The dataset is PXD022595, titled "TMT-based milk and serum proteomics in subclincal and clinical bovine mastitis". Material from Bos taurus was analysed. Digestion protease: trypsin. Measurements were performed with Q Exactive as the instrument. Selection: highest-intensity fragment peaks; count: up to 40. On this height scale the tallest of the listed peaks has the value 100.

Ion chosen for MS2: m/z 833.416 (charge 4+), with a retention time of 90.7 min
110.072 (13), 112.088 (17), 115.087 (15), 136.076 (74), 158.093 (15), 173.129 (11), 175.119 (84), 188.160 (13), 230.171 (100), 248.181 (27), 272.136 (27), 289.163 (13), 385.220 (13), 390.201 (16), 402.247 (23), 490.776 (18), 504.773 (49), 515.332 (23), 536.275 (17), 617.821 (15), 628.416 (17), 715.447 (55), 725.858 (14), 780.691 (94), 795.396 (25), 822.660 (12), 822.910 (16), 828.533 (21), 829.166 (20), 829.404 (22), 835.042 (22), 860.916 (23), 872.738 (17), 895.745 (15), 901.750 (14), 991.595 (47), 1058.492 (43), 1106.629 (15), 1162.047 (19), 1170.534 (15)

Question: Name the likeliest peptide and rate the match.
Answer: {"[+229.1629]-C[+57.0215]C[+57.0215]TK[+229.1629]PESERMPC[+57.0215]TEDYLSLILNR": "near certain"}

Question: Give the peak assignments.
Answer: 175.119 y1; 289.163 y2; 402.247 y3; 515.332 y4; 628.416 y5; 715.447 y6; 828.533 y7; 991.595 y8; 1106.629 y9; 390.201 b1; 504.773 b4++; 617.821 b6++; 725.858 b8++; 536.275 b9+++; 1170.534 b15++; 780.691 b15+++; 835.042 b16+++; 872.738 b17+++; 901.750 b18+++; 158.093 y1-NH3; 272.136 y2-NH3; 385.220 y3-NH3; 795.396 b9-NH3++; 860.916 b10-NH3++; 829.166 precursor-NH3++++; 112.088 R-NH3 immonium; 136.076 Y immonium; 230.171 cleaved tag